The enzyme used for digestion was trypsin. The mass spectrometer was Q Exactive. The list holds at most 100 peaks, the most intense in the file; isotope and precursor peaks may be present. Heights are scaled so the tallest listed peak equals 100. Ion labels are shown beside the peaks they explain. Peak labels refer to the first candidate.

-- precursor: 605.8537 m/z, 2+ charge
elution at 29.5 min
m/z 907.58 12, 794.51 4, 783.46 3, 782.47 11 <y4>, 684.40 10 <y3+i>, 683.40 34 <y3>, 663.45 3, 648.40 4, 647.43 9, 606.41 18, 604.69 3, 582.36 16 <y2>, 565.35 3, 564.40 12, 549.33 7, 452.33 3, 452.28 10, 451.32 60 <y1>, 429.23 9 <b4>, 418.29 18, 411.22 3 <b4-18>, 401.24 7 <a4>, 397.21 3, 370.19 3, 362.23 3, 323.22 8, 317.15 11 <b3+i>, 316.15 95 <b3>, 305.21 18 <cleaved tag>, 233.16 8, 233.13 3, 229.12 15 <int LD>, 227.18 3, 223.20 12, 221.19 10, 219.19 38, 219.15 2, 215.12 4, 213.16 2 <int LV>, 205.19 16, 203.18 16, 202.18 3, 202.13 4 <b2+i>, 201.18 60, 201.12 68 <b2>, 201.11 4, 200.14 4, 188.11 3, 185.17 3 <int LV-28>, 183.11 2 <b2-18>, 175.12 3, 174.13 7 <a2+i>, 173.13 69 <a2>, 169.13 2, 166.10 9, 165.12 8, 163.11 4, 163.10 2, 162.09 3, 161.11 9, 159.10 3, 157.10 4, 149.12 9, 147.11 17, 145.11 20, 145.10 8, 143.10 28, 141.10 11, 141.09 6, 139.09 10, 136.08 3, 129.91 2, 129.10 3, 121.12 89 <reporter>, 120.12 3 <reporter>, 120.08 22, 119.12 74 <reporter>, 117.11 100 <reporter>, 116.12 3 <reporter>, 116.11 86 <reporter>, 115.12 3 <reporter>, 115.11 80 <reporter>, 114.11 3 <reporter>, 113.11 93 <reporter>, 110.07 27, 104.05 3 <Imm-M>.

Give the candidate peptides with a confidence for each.
SLDLVTMK[+304.2054] (confidence 99%)

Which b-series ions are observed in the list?
b2, b3 and b4.